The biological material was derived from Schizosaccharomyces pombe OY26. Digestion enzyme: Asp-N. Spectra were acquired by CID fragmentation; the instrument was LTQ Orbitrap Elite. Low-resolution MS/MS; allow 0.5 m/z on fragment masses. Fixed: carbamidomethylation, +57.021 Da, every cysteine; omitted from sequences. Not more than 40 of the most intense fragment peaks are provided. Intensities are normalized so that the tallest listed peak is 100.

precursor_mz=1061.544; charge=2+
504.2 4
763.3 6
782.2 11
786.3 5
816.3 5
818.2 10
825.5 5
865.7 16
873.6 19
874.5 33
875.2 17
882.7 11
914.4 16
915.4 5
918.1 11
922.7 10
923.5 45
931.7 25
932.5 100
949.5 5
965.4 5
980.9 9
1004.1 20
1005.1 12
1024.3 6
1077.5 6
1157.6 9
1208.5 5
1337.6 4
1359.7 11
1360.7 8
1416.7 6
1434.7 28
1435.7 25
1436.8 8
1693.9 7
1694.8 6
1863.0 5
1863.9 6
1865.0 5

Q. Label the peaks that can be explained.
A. 763.3 y7, 786.3 b7, 818.2 b14++, 873.6 b15-H2O++, 914.4 b8, 915.4 b8 iso1, 932.5 b16++, 965.4 y9, 980.9 b17++, 1004.1 y18++, 1157.6 b10, 1208.5 y11, 1359.7 b12, 1360.7 b12 iso1, 1693.9 y15, 1694.8 y15 iso1, 1863.0 b16, 1863.9 b16 iso1

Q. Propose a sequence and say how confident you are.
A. DGQKPFLKKDSDFKEVPSG
Reliability: 99%

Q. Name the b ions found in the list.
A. b7, b8, b10, b12, b14, b16 and b17.

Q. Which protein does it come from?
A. NAD-dependent malic enzyme (mae2, P40375), residues 353 to 371 (other genes whose proteins hold it: 1).

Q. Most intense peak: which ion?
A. m/z 932.5: b16++, the first 16 residues (DGQKPFLKKDSDFKEV), charge 2+.

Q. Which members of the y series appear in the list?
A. y7, y9, y11, y15 and y18.